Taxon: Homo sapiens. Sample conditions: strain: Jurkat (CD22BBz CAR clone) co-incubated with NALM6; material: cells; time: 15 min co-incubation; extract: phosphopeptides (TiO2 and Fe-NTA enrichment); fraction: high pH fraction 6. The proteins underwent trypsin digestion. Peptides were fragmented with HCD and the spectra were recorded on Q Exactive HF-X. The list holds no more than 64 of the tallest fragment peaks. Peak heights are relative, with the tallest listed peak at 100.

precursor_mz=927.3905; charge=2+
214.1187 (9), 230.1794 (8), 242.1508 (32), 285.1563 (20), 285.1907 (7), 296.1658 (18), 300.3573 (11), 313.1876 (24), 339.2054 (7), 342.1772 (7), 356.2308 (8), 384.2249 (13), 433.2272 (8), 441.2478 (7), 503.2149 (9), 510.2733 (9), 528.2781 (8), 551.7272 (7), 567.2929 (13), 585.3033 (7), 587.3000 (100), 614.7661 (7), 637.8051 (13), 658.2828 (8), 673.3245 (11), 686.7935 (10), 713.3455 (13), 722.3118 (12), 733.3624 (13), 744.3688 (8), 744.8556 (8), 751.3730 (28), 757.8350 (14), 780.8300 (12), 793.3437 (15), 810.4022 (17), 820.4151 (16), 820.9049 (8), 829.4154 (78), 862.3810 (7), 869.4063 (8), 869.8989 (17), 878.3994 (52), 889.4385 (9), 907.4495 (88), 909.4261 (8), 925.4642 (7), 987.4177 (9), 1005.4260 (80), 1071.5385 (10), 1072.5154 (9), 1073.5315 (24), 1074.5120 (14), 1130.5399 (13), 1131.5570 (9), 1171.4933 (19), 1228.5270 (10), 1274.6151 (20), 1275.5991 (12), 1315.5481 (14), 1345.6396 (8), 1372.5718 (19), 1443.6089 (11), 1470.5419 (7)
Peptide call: VAAAAGSGPS(ph)PPGS(ph)PGHDR(+6) (99%)
Modifications: phosphorylation on S10, phosphorylation on S14 and a heavy SILAC label on R19
Formula: C64[13C]6H112N24O31P2
Monoisotopic mass: 1852.7602 Da
Explained intensity: 65%
Bond coverage: 10 of 18
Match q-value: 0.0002
From protein: Phosphatidylinositol 4-kinase type 2-alpha (PI4K2A, Q9BTU6)
Protein positions: 38-56
Protein's organism: Homo sapiens
Neutral mass: 1852.766 Da
Stretches of unproven order: V1-A3, P9-S10, P11-S14, P15-G16, D18-R19
Assignments: int AAA = 214.1187, b3 = 242.1508, int AAAA = 285.1563, a4 = 285.1907, y2 = 296.1658, b4 = 313.1876, a5 = 356.2308, b5 = 384.2249, y3 = 433.2272, b6 = 441.2478, y9++ = 503.2149, b7-H2O = 510.2733, b7 = 528.2781, b8-H2O = 567.2929, b8 = 585.3033, y5 = 587.3000, y12-H3PO4++ = 614.7661, y13-H3PO4++ = 658.2828, y14-H3PO4++ = 686.7935, y7-H3PO4 = 713.3455, y15-H3PO4++ = 722.3118, b10-H3PO4 = 751.3730, y16-H3PO4++ = 757.8350, y17-H3PO4++ = 793.3437, y8-H3PO4 = 810.4022, precursor-H3PO4++ = 878.3994, y9-H3PO4 = 907.4495, y9-H2O = 987.4177, y9 = 1005.4260, y11-H3PO4 = 1171.4933, y12-H3PO4 = 1228.5270, y13-H3PO4 = 1315.5481, y14-H3PO4 = 1372.5718, y15-H3PO4 = 1443.6089, y14 = 1470.5419